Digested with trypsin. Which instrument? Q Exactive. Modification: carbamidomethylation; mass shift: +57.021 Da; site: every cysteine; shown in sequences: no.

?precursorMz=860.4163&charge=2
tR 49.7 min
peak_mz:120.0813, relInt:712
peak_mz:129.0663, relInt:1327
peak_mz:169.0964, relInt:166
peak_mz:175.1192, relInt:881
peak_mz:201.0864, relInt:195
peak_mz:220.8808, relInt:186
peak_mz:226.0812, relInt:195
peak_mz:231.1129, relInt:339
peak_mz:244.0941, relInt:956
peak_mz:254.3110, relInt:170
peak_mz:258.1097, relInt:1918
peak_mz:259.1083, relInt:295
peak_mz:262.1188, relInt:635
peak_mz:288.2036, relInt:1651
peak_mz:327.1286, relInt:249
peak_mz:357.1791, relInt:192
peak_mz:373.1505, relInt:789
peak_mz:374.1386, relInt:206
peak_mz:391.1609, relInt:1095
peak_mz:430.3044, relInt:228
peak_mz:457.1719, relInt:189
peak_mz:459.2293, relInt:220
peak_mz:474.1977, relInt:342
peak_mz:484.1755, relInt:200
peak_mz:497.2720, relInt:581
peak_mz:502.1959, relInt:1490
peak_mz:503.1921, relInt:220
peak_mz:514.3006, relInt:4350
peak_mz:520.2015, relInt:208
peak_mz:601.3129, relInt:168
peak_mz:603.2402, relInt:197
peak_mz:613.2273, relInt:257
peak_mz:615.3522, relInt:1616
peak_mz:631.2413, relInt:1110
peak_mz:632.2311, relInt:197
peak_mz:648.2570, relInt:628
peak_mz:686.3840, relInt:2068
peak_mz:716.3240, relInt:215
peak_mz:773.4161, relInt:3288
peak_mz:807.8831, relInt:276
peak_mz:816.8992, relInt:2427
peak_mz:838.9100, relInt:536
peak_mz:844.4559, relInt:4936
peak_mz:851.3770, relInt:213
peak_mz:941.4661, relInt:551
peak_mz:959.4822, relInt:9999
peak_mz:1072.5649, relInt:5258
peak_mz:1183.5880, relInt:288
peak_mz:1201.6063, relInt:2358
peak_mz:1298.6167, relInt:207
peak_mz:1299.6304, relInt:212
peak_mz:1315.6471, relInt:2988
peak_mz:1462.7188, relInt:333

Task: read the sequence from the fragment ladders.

Precursor m/z 860.4163 at 2+ works out to 1718.818 Da neutral mass.

In the y series, reading runs from the C-terminus and begins at water plus a proton (19.018):
y1 175.1192: +156.1014 = R
y2 288.2036: +113.0844 = L/I
y4 514.3006: +226.0970 = a gap that could be E + P
y5 615.3522: +101.0516 = T
y6 686.3840: +71.0318 = A
y7 773.4161: +87.0321 = S
y8 844.4559: +71.0398 = A
y9 959.4822: +115.0263 = D
y10 1072.5649: +113.0827 = L/I
y11 1201.6063: +129.0414 = E
y12 1315.6471: +114.0408 = N
y13 1462.7188: +147.0717 = F
The gap from the last y ion to the whole peptide (MH+) is 257.11, which corresponds to a gap that could be A + W, or E + Q

b ions, from the N-terminus, starting at a proton (1.007):
b? 129.0663: +128.0590 = a gap that could be Q, or A + G
b? 258.1097: +129.0434 = E
b? 648.2570: +390.1473 = an unassigned stretch

From these steps alone: <gap 128.0590>EFNELDASAT<gap 226.0970>LR. Leu and Ile weigh the same, so both are written L.

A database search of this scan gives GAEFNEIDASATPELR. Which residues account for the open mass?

Gap 128.0590 -> GA (128.059)
Gap 226.0970 -> PE (226.095)
The peptide's calculated mass is 1718.811 Da.

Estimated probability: 99%
Peak identities:
mz,ion
120.0813,imm F
129.0663,b2
175.1192,y1
201.0864,internal-AE
226.0812,internal-NE-H2O
244.0941,internal-NE
258.1097,b3
262.1188,internal-FN
288.2036,y2
357.1791,internal-NEI
373.1505,internal-EFN-H2O
391.1609,internal-EFN
497.2720,y4-NH3
502.1959,b5-NH3
514.3006,y4
520.2015,internal-EFNE
601.3129,y11 2+
615.3522,y5
631.2413,b6-NH3
648.2570,b6
686.3840,y6
773.4161,y7
844.4559,y8
941.4661,y9-H2O
959.4822,y9
1072.5649,y10
1183.5880,y11-H2O
1201.6063,y11
1298.6167,y12-NH3
1299.6304,y12-NH3 iso1
1315.6471,y12
1462.7188,y13